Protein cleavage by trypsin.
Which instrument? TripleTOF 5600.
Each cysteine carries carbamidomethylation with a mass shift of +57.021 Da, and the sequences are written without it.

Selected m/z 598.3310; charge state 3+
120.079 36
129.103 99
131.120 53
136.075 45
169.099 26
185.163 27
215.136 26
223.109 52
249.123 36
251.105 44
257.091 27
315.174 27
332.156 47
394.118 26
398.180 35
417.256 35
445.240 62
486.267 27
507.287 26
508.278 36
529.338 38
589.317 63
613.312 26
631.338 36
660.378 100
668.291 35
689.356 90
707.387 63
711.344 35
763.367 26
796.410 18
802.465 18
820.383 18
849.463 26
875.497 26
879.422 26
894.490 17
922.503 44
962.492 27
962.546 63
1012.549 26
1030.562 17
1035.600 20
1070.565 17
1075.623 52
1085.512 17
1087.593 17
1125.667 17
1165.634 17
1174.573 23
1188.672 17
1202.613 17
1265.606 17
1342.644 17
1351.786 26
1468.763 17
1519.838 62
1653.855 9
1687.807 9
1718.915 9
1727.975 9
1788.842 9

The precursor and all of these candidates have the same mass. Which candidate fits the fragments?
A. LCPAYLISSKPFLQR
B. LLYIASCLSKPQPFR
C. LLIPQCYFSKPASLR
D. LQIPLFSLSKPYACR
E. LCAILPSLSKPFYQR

Best fit: A

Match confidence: confident, 99%
Annotated peaks:
* 660.378 = y5
* 875.497 = y7
* 962.546 = y8
* 1075.623 = y9
* 1351.786 = y11
* 1519.838 = y13
* 507.287 = y13^3
* 689.356 = b12^2
* 332.156 = internal-PAY
* 445.240 = internal-PAYL
* 486.267 = internal-PFLQ
* 120.079 = imm. F
* 136.075 = imm. Y